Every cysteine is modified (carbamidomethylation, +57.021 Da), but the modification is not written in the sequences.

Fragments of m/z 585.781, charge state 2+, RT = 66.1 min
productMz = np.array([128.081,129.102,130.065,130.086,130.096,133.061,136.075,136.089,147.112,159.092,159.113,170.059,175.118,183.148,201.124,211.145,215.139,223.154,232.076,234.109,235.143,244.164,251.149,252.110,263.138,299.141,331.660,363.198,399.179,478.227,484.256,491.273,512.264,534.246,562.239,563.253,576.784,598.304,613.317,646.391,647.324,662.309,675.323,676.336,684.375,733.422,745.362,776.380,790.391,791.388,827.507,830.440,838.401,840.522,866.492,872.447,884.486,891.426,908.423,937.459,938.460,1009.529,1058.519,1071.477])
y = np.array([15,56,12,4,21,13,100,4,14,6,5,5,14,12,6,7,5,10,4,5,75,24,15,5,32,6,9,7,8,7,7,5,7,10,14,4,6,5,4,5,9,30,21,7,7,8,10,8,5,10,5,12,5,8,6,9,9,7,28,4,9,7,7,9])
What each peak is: imm(Y) at 136.075, a2 at 235.143, b2 at 263.138, y7 at 908.423, internal YFNH at 562.239, y1 at 133.061, y6 at 745.362, y8 at 1071.477, internal FNH at 399.179, internal FNHI at 512.264, y4 at 484.256, precursor-H2O²⁺ at 576.784, y5 at 598.304, y2 at 234.109, b7 at 937.459
Peptide: VYYFNHITN
How sure: confident
Bond coverage: 7 of 8 | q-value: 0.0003 | Neutral mass: 1169.547 Da | Cleavage: one end was not made by the enzyme | Order not shown by the fragments: H6-I7

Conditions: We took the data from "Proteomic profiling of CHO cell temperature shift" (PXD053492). The origin of the sample is Cricetulus griseus. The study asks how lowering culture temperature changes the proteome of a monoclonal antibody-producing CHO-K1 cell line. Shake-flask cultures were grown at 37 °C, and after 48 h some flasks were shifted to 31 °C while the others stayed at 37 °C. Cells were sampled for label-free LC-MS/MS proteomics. Conditions of this sample: strain: CHO-K1 (monoclonal antibody producing); material: cells; medium: SFM-II; treatment: temperature shift to 31 °C. The protease used was trypsin. Mass spectrometer Orbitrap Eclipse, fragmentation HCD.